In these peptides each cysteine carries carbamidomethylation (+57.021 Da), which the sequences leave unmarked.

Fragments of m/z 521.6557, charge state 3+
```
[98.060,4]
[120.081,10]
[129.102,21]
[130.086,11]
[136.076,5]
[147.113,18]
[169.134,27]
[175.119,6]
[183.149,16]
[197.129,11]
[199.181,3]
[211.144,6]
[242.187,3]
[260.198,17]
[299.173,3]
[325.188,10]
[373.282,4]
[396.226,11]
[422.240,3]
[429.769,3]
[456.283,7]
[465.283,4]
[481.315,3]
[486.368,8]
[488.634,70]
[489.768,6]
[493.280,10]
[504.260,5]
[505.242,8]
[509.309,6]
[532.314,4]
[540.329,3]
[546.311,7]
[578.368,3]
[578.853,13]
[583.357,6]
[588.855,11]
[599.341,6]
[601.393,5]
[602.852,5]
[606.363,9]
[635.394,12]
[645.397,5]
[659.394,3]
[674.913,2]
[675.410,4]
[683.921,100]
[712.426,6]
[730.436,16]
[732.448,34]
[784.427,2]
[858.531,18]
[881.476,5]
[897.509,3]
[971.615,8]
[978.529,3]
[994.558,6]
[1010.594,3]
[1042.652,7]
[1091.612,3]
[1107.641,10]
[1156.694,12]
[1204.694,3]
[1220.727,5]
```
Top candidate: VPPLNALKEDLLLK (high, 99%)
Elemental formula: C73H127N17O20
Monoisotopic mass: 1561.9443 Da
Precursor mass error: +0.6 ppm
Backbone bonds with an ion: 13 of 13
Stretches of unproven order: none
Identified fragments: 129.102 -> y1-18, 130.086 -> y1-17, 147.113 -> y1, 169.134 -> a2, 183.149 -> int. PL-28, 197.129 -> b2, 211.144 -> int. PL, 242.187 -> y2-18, 260.198 -> y2, 299.173 -> int. LNA, 325.188 -> int. PLN, 373.282 -> y3, 396.226 -> int. PLNA, 422.240 -> int. PPLN, 429.769 -> y7(2+), 456.283 -> y12(3+), 486.368 -> y4, 488.634 -> y13(3+), 493.280 -> int. PPLNA, 509.309 -> int. PLNAL, 578.853 -> y10(2+), 601.393 -> y5, 606.363 -> int. PPLNAL, 635.394 -> y11(2+), 674.913 -> y12-18(2+), 675.410 -> y12-17(2+), 683.921 -> y12(2+), 712.426 -> y6-18, 730.436 -> y6, 732.448 -> y13(2+), 858.531 -> y7, 971.615 -> y8, 1042.652 -> y9, 1156.694 -> y10

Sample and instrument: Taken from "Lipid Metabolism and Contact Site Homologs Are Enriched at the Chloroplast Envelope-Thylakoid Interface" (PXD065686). Sample origin: Lathyrus oleraceus. Sample conditions: material: chloroplast membrane fraction; extract: sucrose gradient membrane fraction, in-gel tryptic digest. Cleavage enzyme: trypsin. The experiment used Orbitrap Eclipse as its mass spectrometer.